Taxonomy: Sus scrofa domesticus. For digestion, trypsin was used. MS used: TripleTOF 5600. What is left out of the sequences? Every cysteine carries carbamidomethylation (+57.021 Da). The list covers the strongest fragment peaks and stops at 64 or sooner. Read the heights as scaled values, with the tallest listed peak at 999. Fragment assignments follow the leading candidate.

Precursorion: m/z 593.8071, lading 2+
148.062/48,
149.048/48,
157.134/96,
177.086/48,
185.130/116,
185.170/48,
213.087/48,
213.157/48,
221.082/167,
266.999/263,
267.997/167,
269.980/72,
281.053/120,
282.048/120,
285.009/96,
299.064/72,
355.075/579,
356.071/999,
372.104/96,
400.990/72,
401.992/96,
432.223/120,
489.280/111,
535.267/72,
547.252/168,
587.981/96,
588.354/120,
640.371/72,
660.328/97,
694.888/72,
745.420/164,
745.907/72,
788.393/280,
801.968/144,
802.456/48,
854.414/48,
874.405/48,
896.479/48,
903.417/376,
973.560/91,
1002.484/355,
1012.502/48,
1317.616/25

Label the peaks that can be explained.
y3 +QER (432.223) | y4 +D (547.252) | y5 +L (660.328) | y6 +Q (788.393) | y7 +D (903.417) | y8 +V (1002.484) | b2 +AL (185.130) | b6 (640.371) | b9 +DQE (1012.502) | a2 (157.134)

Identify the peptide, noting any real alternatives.
ALVDQLDQER (secure)

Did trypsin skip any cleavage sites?
No, none.